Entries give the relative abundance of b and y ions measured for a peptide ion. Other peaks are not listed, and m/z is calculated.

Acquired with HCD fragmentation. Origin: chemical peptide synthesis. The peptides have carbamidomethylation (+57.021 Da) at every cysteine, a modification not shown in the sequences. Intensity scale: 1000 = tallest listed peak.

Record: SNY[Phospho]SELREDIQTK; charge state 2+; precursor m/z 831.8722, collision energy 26
  147.113 280 "y1"
  202.082 90 "b2"
  248.160 980 "y2"
  376.219 310 "y3"
  445.112 240 "b3"
  489.303 920 "y4"
  532.144 40 "b4"
  587.724 160 "b9(2+)"
  604.330 120 "y5"
  609.820 30 "y10(2+)"
  644.266 50 "b10(2+)"
  661.187 100 "b5"
  708.296 220 "b11(2+)"
  731.335 220 "y11(2+)"
  733.373 90 "y6"
  758.819 250 "b12(2+)"
  788.356 90 "y12(2+)"
  889.474 140 "y7"
  930.372 130 "b7"
  1002.558 140 "y8"
  1059.414 140 "b8"
  1131.600 50 "y9"
  1174.441 1000 "b9"
  1218.632 70 "y10"
  1287.525 510 "b10"
  1415.584 550 "b11"
  1516.632 90 "b12"

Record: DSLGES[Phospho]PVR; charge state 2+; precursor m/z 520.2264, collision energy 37
  175.119 690 "y1"
  203.066 440 "b2"
  274.187 60 "y2"
  371.240 1000 "y3"
  419.197 50 "y7(2+)"
  538.238 130 "y4"
  667.281 40 "y5"
  724.303 690 "y6"
  837.387 110 "y7"

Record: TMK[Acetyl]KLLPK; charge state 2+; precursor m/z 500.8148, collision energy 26
  147.113 160 "y1"
  233.095 190 "b2"
  244.166 1000 "y2"
  357.250 170 "y3"
  384.771 360 "y6(2+)"
  403.201 170 "b3"
  427.762 30 "b7(2+)"
  450.291 400 "y7(2+)"
  470.334 110 "y4"
  531.296 60 "b4"
  598.429 250 "y5"
  644.380 250 "b5"
  757.464 610 "b6"
  768.534 790 "y6"
  854.517 40 "b7"
  899.575 40 "y7"

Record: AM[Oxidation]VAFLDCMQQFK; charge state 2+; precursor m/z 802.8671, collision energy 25
  147.113 70 "y1"
  219.080 780 "b2"
  294.181 120 "y2"
  318.148 730 "b3"
  389.185 450 "b4"
  422.240 130 "y3"
  536.254 220 "b5"
  550.298 210 "y4"
  608.778 120 "y9(2+)"
  649.338 130 "b6"
  693.831 60 "y11(2+)"
  841.370 210 "y6"
  956.396 670 "y7"
  1069.480 730 "y8"
  1216.549 1000 "y9"
  1287.586 840 "y10"
  1311.553 40 "b11"
  1386.654 520 "y11"

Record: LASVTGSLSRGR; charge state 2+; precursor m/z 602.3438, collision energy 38
  175.119 640 "y1"
  185.128 930 "b2"
  232.140 200 "y2"
  272.160 710 "b3"
  366.709 80 "y7(2+)"
  417.233 210 "y8(2+)"
  466.767 250 "y9(2+)"
  475.274 80 "y4"
  510.283 800 "y10(2+)"
  545.802 740 "y11(2+)"
  588.358 70 "y5"
  732.411 330 "y7"
  816.446 1000 "b9"
  833.459 590 "y8"
  932.527 70 "y9"
  1019.559 220 "y10"
  1090.596 100 "y11"

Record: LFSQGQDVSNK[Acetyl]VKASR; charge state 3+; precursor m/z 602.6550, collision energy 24
  261.160 170 "b2"
  333.188 10 "y3"
  348.192 30 "b3"
  461.283 10 "y4"
  466.270 50 "y8(2+)"
  476.250 10 "b4"
  515.804 40 "y9(2+)"
  573.317 80 "y10(2+)"
  637.347 70 "y11(2+)"
  665.857 430 "y12(2+)"
  729.887 110 "y13(2+)"
  773.403 1000 "y14(2+)"
  846.937 100 "y15(2+)"
  931.532 20 "y8"

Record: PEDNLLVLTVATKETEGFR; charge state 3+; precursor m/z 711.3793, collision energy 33
  175.119 180 "y1"
  227.103 490 "b2"
  342.130 310 "b3"
  379.209 250 "y3"
  433.722 100 "y7(2+)"
  456.173 260 "b4"
  484.246 150 "y8(2+)"
  508.251 100 "y4"
  519.764 210 "y9(2+)"
  569.257 410 "b5"
  609.299 340 "y5"
  619.822 250 "y11(2+)"
  676.364 410 "y12(2+)"
  682.341 380 "b6"
  725.899 380 "y13(2+)"
  738.342 690 "y6"
  781.409 300 "b7"
  782.441 460 "y14(2+)"
  838.983 80 "y15(2+)"
  866.437 420 "y7"
  877.465 60 "b16(2+)"
  894.493 80 "b8"
  896.004 80 "y16(2+)"
  953.518 310 "y17(2+)"
  967.484 720 "y8"
  995.541 60 "b9"
  1018.039 220 "y18(2+)"
  1038.521 1000 "y9"
  1137.590 420 "y10"
  1238.638 520 "y11"
  1351.722 460 "y12"
  1450.790 220 "y13"
  1563.874 50 "y14"

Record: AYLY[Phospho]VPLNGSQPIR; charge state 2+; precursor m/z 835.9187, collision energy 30
  175.119 20 "y1"
  235.108 170 "b2"
  348.192 130 "b3"
  385.256 60 "y3"
  491.277 40 "y9(2+)"
  540.812 20 "y10(2+)"
  591.221 260 "b4"
  657.368 50 "y6"
  690.290 50 "b5"
  771.411 70 "y7"
  884.495 30 "y8"
  981.548 1000 "y9"
  1080.616 170 "y10"
  1323.646 110 "y11"
  1436.730 20 "y12"

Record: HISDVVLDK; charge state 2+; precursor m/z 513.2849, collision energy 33
  147.113 710 "y1"
  251.150 1000 "b2"
  262.140 840 "y2"
  338.182 60 "b3"
  375.224 580 "y3"
  453.209 330 "b4"
  474.292 220 "y4"
  552.278 780 "b5"
  573.361 170 "y5"
  651.346 730 "b6"
  688.388 50 "y6"
  764.430 100 "b7"
  775.420 970 "y7"
  879.457 130 "b8"
  888.504 460 "y8"

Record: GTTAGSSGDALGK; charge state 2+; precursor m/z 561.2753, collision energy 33
  147.113 40 "y1"
  159.076 80 "b2"
  204.134 220 "y2"
  260.124 50 "b3"
  317.218 110 "y3"
  331.161 20 "b4"
  388.255 120 "y4"
  431.717 20 "y10(2+)"
  482.241 20 "y11(2+)"
  503.282 20 "y5"
  560.304 130 "y6"
  647.336 220 "y7"
  734.368 250 "y8"
  791.389 1000 "y9"
  862.427 380 "y10"
  963.474 110 "y11"

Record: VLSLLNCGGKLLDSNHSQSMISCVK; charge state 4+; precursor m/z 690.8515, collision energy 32
  147.113 179 "y1"
  213.160 657 "b2"
  246.181 90 "y2"
  300.192 149 "b3"
  406.212 75 "y3"
  413.276 30 "b4"
  493.244 239 "y4"
  588.779 164 "y10(2+)"
  606.328 90 "y5"
  645.800 30 "y11(2+)"
  689.316 224 "y12(2+)"
  707.668 134 "y19(3+)"
  737.368 75 "y6"
  745.682 284 "y20(3+)"
  746.830 104 "y13(2+)"
  783.377 478 "y21(3+)"
  803.372 134 "y14(2+)"
  821.071 194 "y22(3+)"
  824.400 164 "y7"
  839.075 30 "b23(3+)"
  850.082 1000 "y23(3+)"
  859.914 164 "y15(2+)"
  887.777 164 "y24(3+)"
  923.961 15 "y16(2+)"
  952.459 179 "y8"
  980.983 194 "y18(2+)"
  1039.491 239 "y9"
  1060.998 149 "y19(2+)"
  1118.019 194 "y20(2+)"
  1174.561 90 "y21(2+)"
  1176.550 45 "y10"
  1377.625 30 "y12"
  1492.652 30 "y13"
  1605.736 15 "y14"

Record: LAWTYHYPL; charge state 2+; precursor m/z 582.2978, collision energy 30
  185.128 1000 "b2"
  229.155 980 "y2"
  371.208 100 "b3"
  392.218 320 "y3"
  472.255 50 "b4"
  490.237 360 "y7(2+)"
  516.751 100 "b8(2+)"
  529.277 280 "y4"
  692.340 250 "y5"
  772.378 120 "b6"
  793.388 480 "y6"
  935.441 200 "b7"
  979.467 540 "y7"
  1050.504 280 "y8"

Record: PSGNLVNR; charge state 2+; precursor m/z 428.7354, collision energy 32
  175.119 110 "y1"
  185.092 90 "b2"
  242.114 20 "b3"
  289.162 60 "y2"
  356.156 30 "b4"
  388.230 110 "y3"
  469.241 10 "b5"
  501.314 90 "y4"
  615.357 60 "y5"
  672.379 400 "y6"
  759.411 1000 "y7"